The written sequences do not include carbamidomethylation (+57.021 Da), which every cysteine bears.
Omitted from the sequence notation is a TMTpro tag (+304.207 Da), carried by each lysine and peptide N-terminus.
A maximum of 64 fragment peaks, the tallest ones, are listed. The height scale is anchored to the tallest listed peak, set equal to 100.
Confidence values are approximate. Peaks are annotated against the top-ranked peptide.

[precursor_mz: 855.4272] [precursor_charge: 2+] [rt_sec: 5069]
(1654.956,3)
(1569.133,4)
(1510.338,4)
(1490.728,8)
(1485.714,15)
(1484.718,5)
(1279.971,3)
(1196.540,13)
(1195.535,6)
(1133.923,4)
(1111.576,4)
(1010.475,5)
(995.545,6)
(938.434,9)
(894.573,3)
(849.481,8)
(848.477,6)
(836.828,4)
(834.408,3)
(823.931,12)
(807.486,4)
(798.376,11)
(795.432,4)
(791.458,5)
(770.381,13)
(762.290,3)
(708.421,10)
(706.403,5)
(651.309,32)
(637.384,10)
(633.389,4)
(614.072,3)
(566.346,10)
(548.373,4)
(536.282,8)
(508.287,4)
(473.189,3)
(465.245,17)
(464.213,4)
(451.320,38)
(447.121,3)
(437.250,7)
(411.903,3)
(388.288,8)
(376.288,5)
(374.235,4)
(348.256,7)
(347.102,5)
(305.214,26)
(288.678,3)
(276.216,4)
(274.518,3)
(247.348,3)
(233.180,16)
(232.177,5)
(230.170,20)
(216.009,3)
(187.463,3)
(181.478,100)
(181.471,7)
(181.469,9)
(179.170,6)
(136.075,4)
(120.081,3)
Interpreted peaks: y1 at 451.320, y2 at 566.346, y3 at 637.384, y4 at 708.421, b1 at 465.245, b2 at 536.282, b3 at 651.309, b4 at 798.376, y5-CH4SO at 791.458, y6-CH4SO at 848.477, y7-CH4SO at 995.545, b6-CH4SO at 938.434, b9-CH4SO at 1195.535, a1 at 437.250, a2 at 508.287, a4 at 770.381, imm(F) at 120.081, intact tag at 305.214
Peptide candidates: {"CADFGM(+15.99)AADK": "high, 99%"}
Mods: oxidation on M6 | Calculated mass: 1708.8410 Da | Error: -0.7 ppm | Cleavages seen: 8 of 9 | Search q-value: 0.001 | Observed mass: 1708.840 Da | Residues whose order the peaks leave open: G5-M6

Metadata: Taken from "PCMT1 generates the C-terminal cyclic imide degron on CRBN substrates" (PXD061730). Species listed for the study: Homo sapiens and Mus musculus. Recorded for this sample: run type: fraction series; material: hippocampus; tmt channels: wild type and Crbn knockout mice (4 each); fraction: 4. Proteolysis was carried out with trypsin. Fragment spectra were generated by HCD and measured on Orbitrap Eclipse.